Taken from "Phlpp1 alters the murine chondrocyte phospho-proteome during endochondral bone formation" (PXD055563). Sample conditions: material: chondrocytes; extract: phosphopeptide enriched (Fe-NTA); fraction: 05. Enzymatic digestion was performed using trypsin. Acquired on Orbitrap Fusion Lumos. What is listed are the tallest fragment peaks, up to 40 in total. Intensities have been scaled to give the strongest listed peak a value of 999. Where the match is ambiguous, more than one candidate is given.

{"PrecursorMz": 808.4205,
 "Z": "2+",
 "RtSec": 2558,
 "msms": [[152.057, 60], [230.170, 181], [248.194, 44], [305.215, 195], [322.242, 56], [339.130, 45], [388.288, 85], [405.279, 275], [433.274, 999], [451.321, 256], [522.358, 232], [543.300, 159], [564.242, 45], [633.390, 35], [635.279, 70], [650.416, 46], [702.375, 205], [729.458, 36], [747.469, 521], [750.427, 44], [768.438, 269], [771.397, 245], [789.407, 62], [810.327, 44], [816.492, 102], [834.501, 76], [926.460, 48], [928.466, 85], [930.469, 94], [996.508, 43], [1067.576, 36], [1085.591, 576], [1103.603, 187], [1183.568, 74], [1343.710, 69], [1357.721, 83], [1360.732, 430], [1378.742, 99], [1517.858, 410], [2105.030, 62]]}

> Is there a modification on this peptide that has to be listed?
Yes: a TMTpro tag on the N-terminus, phosphorylation on S5 and a TMTpro tag on K9.

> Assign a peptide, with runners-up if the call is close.
(+304.21)-QPGDS(+79.97)PQAK(+304.21) - 0.99

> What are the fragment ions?
451.321 y1, 522.358 y2, 650.416 y3, 747.469 y4, 1183.568 y8, 433.274 b1, 702.375 b4, 633.390 y3-NH3, 729.458 y4-H2O, 816.492 y5-H3PO4, 1085.591 y8-H3PO4, 543.300 y8-H3PO4++, 771.397 b5-H3PO4, 996.508 b7-H3PO4, 405.279 a1, 305.215 intact tag

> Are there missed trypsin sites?
None present.

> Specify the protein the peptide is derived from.
Epidermal growth factor receptor kinase substrate 8-like protein 2 (Eps8l2, Q99K30), residues 213 to 221.

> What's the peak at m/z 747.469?
The ion observed at m/z 747.469 is y4. It represents the last 4 residues (PQAK), charge 1+.

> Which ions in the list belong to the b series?
b1 and b4.